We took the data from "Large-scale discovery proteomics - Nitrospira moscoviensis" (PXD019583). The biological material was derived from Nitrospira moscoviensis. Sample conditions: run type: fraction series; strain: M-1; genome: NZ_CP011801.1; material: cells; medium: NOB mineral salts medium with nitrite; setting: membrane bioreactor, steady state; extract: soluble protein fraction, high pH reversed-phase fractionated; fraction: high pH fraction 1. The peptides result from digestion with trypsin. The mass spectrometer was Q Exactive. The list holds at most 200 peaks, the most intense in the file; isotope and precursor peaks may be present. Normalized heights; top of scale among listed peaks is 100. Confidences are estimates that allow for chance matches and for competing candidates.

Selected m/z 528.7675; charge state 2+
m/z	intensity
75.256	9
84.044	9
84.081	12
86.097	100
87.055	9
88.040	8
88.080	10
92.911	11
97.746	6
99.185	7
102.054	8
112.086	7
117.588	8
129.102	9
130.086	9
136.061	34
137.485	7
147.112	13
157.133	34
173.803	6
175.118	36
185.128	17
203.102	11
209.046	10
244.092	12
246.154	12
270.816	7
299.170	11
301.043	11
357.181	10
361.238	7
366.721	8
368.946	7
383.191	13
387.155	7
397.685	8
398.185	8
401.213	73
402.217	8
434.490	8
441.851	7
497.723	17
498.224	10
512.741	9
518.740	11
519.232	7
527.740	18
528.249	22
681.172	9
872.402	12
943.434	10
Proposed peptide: LANELDPER (95%)
Mods: none; Formula: C44H73N13O17; Calculated monoisotopic mass: 1055.5247 Da; Precursor error: -4.1 ppm; Intensity explained: 47%; Cleavages seen: 4 of 8; Order taken from the database: L1-A2, E4-D6, P7-E8
Explained peaks:
  84.044 E-H2O immonium
  86.097 L/I immonium
  87.055 N immonium
  88.040 D immonium
  102.054 E immonium
  112.086 R-NH3 immonium
  157.133 a2
  175.118 y1
  185.128 b2
  244.092 int(NE)
  299.170 b3
  401.213 y3
  402.217 y3 13C
  872.402 y7